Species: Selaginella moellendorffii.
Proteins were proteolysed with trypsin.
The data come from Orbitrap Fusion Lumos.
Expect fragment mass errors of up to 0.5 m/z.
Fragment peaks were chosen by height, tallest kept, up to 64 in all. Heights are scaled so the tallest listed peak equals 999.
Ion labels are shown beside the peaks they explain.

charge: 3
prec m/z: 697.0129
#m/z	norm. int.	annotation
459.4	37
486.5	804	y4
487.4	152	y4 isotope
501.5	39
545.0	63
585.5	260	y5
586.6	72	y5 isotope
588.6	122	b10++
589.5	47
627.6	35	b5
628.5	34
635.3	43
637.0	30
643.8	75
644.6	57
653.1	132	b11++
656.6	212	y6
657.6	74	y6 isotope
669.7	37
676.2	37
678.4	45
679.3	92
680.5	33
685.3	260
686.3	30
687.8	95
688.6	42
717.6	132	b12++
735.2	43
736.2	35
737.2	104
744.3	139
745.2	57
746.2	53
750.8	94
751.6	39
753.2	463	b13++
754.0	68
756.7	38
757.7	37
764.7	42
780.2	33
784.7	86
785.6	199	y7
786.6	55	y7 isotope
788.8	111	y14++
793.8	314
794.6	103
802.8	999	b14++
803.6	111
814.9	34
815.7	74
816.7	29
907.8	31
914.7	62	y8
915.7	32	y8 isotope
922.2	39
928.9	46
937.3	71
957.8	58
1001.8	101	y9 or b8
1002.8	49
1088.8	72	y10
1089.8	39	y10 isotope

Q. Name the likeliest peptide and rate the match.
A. LRDELENMSSEEAVPLTR 99%

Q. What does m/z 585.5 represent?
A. Ion: y5. m/z: 585.5. Corresponds to the last 5 residues (VPLTR), charge 1+.

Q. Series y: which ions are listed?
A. y4, y5, y6, y7, y8, y10 and y14.